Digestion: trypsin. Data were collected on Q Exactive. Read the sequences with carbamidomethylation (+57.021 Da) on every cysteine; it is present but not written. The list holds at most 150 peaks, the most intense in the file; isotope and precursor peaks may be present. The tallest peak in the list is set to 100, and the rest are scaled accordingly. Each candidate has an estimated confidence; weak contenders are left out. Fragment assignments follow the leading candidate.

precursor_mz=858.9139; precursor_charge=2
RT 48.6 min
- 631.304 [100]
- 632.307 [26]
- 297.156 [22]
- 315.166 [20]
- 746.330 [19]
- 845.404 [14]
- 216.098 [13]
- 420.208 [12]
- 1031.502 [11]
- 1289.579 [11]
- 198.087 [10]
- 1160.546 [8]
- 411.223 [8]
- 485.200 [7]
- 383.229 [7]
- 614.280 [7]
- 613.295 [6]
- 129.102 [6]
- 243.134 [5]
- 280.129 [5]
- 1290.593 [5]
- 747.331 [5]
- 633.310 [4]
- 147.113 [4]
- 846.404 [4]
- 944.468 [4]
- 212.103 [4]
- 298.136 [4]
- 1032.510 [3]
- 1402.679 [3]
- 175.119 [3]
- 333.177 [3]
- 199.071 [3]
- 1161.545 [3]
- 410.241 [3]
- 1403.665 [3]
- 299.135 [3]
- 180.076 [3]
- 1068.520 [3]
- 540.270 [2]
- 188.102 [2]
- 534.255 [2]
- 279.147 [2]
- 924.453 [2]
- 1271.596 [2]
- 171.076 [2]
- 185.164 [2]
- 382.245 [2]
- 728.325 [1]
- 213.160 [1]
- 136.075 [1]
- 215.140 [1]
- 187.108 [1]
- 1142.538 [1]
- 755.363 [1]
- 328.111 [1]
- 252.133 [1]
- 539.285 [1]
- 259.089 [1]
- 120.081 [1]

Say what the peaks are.
147.113 [y1 +K], 333.177 [y3 +GE], 420.208 [y4 +S], 534.255 [y5 +N], 631.304 [y6 +P], 746.330 [y7 +D], 845.404 [y8 +V], 944.468 [y9 +V], 1031.502 [y10 +S], 1160.546 [y11 +E], 1289.579 [y12 +E], 1402.679 [y13 +I], 216.098 [b2 +QS], 315.166 [b3 +V], 129.102 [y1-H2O], 613.295 [y6-H2O], 614.280 [y6-NH3], 728.325 [y7-H2O], 1142.538 [y11-H2O], 198.087 [b2-H2O], 199.071 [b2-NH3], 297.156 [b3-H2O], 298.136 [b3-NH3], 410.241 [b4-H2O], 411.223 [b4-NH3], 539.285 [b5-H2O], 540.270 [b5-NH3], 755.363 [b7-H2O], 1068.520 [b10-H2O], 188.102 [a2], 185.164 [int(VI-CO)], 187.108 [int(SV)], 212.103 [int(PN)], 213.160 [int(VI)], 215.140 [int(IE-CO)], 243.134 [int(IE)], 299.135 [int(PNS)], 485.200 [int(PNSGE)], 632.307 [y6 iso1], 633.310 [y6 iso2], 747.331 [y7 iso1], 846.404 [y8 iso1], 1032.510 [y10 iso1], 1161.545 [y11 iso1], 1290.593 [y12 iso1]

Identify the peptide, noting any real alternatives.
QSVIEESVVDPNSGEK [0.99]

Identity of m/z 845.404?
mz=845.404; ion=y8; description=the last 8 residues (VDPNSGEK), charge 1+

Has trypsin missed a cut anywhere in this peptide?
None present.

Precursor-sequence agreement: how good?
The m/z calculates to 858.9180, so the error is -4.7 ppm.